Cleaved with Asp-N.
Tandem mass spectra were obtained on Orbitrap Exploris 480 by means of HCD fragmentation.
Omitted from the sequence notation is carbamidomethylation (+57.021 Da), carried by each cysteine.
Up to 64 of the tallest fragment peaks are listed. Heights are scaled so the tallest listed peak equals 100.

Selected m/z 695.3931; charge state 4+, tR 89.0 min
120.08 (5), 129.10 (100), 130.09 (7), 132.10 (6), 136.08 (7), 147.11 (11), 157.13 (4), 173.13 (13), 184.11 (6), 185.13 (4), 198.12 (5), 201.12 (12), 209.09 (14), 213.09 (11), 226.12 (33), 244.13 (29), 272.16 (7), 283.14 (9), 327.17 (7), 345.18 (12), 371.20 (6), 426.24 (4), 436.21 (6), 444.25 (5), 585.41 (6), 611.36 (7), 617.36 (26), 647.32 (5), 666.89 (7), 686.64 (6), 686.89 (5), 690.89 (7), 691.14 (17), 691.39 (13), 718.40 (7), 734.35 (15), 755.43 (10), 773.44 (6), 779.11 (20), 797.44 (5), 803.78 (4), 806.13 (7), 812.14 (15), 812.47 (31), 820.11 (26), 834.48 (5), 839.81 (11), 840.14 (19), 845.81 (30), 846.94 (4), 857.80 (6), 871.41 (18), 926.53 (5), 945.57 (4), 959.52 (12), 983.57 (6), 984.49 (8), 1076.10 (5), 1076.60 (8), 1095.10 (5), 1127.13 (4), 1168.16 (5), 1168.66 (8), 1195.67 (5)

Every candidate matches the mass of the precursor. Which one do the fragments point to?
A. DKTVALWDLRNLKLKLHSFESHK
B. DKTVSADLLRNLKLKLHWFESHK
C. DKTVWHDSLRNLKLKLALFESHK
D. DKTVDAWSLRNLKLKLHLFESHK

DKTVALWDLRNLKLKLHSFESHK, labeled A. Matched b and y fragment ions: 17 for A, 10 for B, 10 for C and 10 for D.

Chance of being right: 99%
Peak identities: 120.08 [Imm-F], 129.10 [y1-H2O], 130.09 [y1-NH3], 147.11 [y1], 157.13 [int. AL-CO], 173.13 [int. TV-CO], 185.13 [int. AL], 201.12 [int. TV], 226.12 [b2-H2O], 244.13 [b2], 272.16 [int. TVA], 327.17 [b3-H2O], 345.18 [b3], 371.20 [y3], 426.24 [b4-H2O], 436.21 [y7(2+)], 444.25 [b4], 617.36 [y15(3+)], 647.32 [y5], 690.89 [precursor-H2O(4+)], 691.14 [precursor-NH3(4+)], 691.39 [precursor-NH3(4+) 13C], 734.35 [y6], 755.43 [y18(3+)], 779.11 [y19(3+)], 812.14 [y20(3+)], 812.47 [y20(3+) 13C], 845.81 [y21(3+)], 871.41 [y7], 945.57 [b16-H2O(2+)], 984.49 [y8], 1076.10 [y17(2+)], 1076.60 [y17(2+) 13C], 1168.16 [y19(2+)], 1168.66 [y19(2+) 13C], 1195.67 [b20-H2O(2+)]